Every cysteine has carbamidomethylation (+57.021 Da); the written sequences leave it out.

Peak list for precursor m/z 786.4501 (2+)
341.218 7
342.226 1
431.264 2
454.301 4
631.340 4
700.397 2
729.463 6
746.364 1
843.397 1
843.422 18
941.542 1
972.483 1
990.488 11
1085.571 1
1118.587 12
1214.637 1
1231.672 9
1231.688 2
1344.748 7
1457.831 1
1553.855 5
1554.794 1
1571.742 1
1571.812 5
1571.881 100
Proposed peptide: NLIIKFPDAEGNIK
Assignment confidence: secure, 99%
Modified residues: none
Chemical formula: C72H118N18O21
Cleavages seen: 9 of 13
Observed mass: 1570.886 Da
Residues whose order the peaks leave open: A9-E10, G11-K14
Peak identities:
431.264	y4
631.340	y6
746.364	y7
843.422	y8
990.488	y9
1118.587	y10
1231.672	y11
1344.748	y12
1457.831	y13
341.218	b3
454.301	b4
729.463	b6
941.542	b8
972.483	y9-18
1214.637	y11-17
1571.881	precursor

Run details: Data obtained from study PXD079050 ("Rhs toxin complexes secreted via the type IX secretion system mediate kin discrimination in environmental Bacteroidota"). The sample derives from Chryseobacterium nematophagum. Conditions of this sample: material: culture supernatant (secreted proteins); genotype: wild type; time: overnight culture; extract: TCA precipitation. Cleaved with trypsin. The instrument in this experiment was timsTOF HT.